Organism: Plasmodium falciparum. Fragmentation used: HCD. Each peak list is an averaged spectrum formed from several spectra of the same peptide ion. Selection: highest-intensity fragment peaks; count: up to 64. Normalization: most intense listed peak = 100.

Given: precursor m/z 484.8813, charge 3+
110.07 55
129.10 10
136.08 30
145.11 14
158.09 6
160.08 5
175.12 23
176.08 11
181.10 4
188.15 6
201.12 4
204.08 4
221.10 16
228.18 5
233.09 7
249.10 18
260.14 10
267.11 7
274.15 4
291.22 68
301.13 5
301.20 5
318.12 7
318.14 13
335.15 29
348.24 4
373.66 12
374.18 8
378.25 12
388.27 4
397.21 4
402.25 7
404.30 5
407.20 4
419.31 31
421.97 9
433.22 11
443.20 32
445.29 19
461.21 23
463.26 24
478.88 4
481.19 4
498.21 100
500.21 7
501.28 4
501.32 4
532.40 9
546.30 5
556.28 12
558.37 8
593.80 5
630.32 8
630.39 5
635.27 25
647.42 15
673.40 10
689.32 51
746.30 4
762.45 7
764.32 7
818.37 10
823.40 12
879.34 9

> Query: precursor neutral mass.
Neutral mass: 1451.622 Da; formula: (m/z − 1.00728) × 3.

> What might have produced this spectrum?
(itraq4)-DNSLDEHYC(cam)R
Conf.: high, 99%
Competing matches: none close

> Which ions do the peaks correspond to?
175.12 is y1, 335.15 is y2, 498.21 is y3, 635.27 is y4, 318.14 is y4++, 764.32 is y5, 879.34 is y6, 260.14 is b1, 374.18 is b2, 461.21 is b3, 689.32 is b5, 818.37 is b6, 158.09 is y1-NH3, 318.12 is y2-NH3, 481.19 is y3-NH3, 746.30 is y5-H2O, 373.66 is y5-H2O++, 443.20 is b3-H2O, 556.28 is b4-H2O, 433.22 is a3, 478.88 is precursor-H2O+++, 201.12 is SL internal, 249.10 is EH-H2O internal, 267.11 is EH internal, 301.13 is HY internal, 110.07 is imm(H), 136.08 is imm(Y), 145.11 is intact tag

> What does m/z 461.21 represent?
m/z 461.21 = b3; the first 3 residues (DNS), charge 1+.

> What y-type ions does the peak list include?
y1, y2, y3, y4, y5 and y6.

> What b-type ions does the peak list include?
b1, b2, b3, b5 and b6.